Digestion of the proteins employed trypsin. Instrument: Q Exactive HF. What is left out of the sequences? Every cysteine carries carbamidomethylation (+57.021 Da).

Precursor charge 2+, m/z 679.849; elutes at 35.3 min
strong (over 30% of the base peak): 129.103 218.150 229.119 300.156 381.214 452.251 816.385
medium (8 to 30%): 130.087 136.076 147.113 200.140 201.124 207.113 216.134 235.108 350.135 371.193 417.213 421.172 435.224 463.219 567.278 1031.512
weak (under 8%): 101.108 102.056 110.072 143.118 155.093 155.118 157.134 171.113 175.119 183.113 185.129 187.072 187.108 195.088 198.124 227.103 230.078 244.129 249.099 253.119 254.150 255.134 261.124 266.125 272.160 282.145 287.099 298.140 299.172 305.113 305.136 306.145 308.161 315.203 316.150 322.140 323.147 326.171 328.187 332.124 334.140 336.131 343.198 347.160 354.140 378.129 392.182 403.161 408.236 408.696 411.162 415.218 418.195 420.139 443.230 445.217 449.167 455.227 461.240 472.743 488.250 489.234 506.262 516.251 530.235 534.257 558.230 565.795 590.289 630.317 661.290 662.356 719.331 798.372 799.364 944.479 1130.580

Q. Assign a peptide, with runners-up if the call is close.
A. VEVSKPESQAER
Confidence in the match: very high

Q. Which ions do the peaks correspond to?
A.
101.108 → imm(K)
102.056 → imm(E)
175.119 → y1
201.124 → a2
229.119 → b2
298.140 → internal EVS-H2O
315.203 → internal VSK
316.150 → internal EVS
328.187 → b3
408.696 → y7^2+
415.218 → b4
472.743 → y8^2+
565.795 → y10^2+
590.289 → y5
630.317 → y11^2+
719.331 → y6
798.372 → y7-H2O
799.364 → y7-NH3
816.385 → y7
944.479 → y8
1031.512 → y9
1130.580 → y10

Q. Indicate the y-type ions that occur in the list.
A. y1, y5, y6, y7, y8, y9, y10 and y11.

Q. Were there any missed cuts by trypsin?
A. No missed cleavages.